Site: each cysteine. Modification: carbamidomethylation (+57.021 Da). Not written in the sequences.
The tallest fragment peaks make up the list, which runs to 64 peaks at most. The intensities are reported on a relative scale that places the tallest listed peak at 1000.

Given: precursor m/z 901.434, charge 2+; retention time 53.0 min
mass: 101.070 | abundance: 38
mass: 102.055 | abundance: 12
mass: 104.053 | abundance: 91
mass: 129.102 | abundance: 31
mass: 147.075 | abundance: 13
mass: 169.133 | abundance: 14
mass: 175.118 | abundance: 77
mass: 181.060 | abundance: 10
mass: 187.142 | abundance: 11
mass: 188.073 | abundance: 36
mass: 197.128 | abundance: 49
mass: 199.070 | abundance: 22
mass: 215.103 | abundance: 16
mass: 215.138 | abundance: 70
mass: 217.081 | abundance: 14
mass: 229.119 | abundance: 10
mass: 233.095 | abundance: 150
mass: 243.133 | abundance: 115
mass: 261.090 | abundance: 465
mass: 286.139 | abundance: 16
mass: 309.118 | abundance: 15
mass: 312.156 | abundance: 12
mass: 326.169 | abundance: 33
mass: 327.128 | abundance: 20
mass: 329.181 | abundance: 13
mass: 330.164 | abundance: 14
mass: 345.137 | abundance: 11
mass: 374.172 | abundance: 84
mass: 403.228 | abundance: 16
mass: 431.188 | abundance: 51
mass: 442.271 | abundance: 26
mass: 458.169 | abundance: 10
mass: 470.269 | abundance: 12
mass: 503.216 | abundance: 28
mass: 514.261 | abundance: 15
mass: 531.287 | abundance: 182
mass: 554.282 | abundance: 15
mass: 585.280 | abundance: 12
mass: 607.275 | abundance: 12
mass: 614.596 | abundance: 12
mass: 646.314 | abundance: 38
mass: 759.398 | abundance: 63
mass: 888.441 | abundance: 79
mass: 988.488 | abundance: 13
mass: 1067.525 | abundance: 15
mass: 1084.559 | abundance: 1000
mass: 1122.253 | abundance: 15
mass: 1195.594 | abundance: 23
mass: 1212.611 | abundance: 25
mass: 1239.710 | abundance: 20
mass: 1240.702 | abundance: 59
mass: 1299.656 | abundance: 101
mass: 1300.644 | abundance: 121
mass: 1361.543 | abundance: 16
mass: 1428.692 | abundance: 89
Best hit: MEIESQPVELDQVER (0.99)
Modifications: none
Molecular formula: C75H124N20O29S
Calculated mass: 1800.8564 Da
Matched intensity: 85%
Bonds covered: 11 of 14
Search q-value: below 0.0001
Observed mass: 1800.853 Da
Order taken from the database: M1-E2, P7-V8, V13-E14
Marked peaks: 101.070 is immonium Q | 102.055 is immonium E | 104.053 is immonium M | 169.133 is int. PV-CO | 175.118 is y1 | 197.128 is int. PV | 199.070 is int. ES-H2O | 215.138 is int. EI-CO | 217.081 is int. ES | 229.119 is int. VE | 233.095 is a2 | 243.133 is int. EI | 261.090 is b2 | 312.156 is int. IES-H2O | 326.169 is int. PVE | 327.128 is int. ESQ-H2O | 330.164 is int. IES | 345.137 is int. ESQ | 374.172 is b3 | 403.228 is y3 | 503.216 is b4 | 514.261 is y4-NH3 | 531.287 is y4 | 554.282 is int. PVELD | 646.314 is y5 | 759.398 is y6 | 888.441 is y7 | 1067.525 is y9-NH3 | 1084.559 is y9 | 1195.594 is y10-NH3 | 1212.611 is y10 | 1299.656 is y11 | 1428.692 is y12

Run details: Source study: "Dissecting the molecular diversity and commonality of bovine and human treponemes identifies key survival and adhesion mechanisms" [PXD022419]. Sample conditions: material: cell pellet. Cleavage enzyme: trypsin. Data acquired on Q Exactive.